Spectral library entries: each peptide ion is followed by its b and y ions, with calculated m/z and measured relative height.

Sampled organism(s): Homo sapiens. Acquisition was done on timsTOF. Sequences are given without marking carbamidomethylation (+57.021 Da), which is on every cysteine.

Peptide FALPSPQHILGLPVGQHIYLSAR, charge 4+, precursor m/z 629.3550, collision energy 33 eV
(219.113 15%) [b_2+]
(332.197 35%) [b_3+]
(333.188 17%) [y_3+]
(429.250 35%) [b_4+]
(430.243 27%) [y_7++]
(446.272 14%) [y_4+]
(494.272 28%) [y_8++]
(522.783 27%) [y_9++]
(572.317 23%) [y_10++]
(609.336 60%) [y_5+]
(620.844 33%) [y_11++]
(677.385 38%) [y_12++]
(705.896 40%) [y_13++]
(722.420 100%) [y_6+]
(762.438 26%) [y_14++]
(818.980 18%) [y_15++]
(828.467 11%) [b_16++]
(859.478 56%) [y_7+]
(887.510 32%) [y_16++]
(951.539 19%) [y_17++]
(987.537 7%) [y_8+]
(1000.065 31%) [y_18++]
(1043.581 25%) [y_19++]
(1044.558 21%) [y_9+]
(1143.627 7%) [y_10+]
(1240.680 12%) [y_11+]
(1410.785 16%) [y_13+]

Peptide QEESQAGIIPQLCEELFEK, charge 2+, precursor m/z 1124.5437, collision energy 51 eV
(387.151 99%) [b_3+]
(474.183 93%) [b_4+]
(536.308 86%) [y_4+]
(673.279 76%) [b_6+]
(730.300 84%) [b_7+]
(794.393 86%) [y_6+]
(843.384 71%) [b_8+]
(956.468 100%) [b_9+]
(1292.619 12%) [y_10+]

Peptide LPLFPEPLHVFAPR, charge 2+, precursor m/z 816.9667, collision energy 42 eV
(211.144 19%) [b_2+]
(324.228 56%) [b_3+]
(343.209 28%) [y_3+]
(471.297 100%) [b_4+]
(490.277 6%) [y_4+]
(589.346 21%) [y_5+]
(697.392 26%) [b_6+]
(726.405 79%) [y_6+]
(907.529 26%) [b_8+]
(936.541 25%) [y_8+]
(1044.588 10%) [b_9+]
(1065.584 20%) [y_9+]
(1162.637 79%) [y_10+]
(1290.724 25%) [b_11+]
(1309.705 18%) [y_11+]

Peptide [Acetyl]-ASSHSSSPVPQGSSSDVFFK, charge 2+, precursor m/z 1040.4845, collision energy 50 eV
(425.178 45%) [b_4+]
(441.250 62%) [y_3+]
(512.210 50%) [b_5+]
(540.318 100%) [y_4+]
(599.242 87%) [b_6+]
(655.345 68%) [y_5+]
(686.274 23%) [b_7+]
(882.395 29%) [b_9+]
(916.441 41%) [y_8+]
(1198.574 53%) [y_11+]
(1251.560 27%) [b_13+]